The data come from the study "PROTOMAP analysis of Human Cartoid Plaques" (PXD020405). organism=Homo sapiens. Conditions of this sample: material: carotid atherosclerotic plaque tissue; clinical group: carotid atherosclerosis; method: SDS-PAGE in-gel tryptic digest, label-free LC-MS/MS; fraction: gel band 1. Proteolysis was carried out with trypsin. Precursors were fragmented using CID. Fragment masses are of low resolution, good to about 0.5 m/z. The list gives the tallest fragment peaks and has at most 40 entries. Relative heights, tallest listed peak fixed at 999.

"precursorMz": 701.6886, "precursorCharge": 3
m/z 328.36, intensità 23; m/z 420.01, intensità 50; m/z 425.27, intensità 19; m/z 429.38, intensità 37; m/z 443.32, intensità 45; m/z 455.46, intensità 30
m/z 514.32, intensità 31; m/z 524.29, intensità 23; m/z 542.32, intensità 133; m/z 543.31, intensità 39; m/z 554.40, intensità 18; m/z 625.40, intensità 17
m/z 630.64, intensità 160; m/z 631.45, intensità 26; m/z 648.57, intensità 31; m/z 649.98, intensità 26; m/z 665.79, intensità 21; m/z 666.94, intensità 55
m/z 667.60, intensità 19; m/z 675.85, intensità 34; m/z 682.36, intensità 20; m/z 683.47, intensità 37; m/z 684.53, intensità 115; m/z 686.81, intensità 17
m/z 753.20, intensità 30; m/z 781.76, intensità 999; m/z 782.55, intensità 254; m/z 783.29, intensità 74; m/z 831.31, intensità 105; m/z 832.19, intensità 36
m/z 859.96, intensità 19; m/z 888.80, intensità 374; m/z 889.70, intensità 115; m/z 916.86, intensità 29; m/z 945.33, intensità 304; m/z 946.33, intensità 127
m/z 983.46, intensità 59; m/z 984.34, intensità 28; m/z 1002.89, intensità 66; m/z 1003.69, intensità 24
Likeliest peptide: VDIDVPDVNVQGPDWH[+57.0215]LK [15%]; VDIDVPDVNVQGPD[+57.0215]WHLK [15%]
Localization is not certain.
Labelled peaks for the first candidate: 328.36 [b3], 443.32 [b4], 455.46 [y7 2+], 514.32 [a5], 524.29 [b5-H2O], 542.32 [b5], 543.31 [b5 M+1], 630.64 [y16 3+], 781.76 [y13 2+], 831.31 [y14 2+], 888.80 [y15 2+], 945.33 [y16 2+]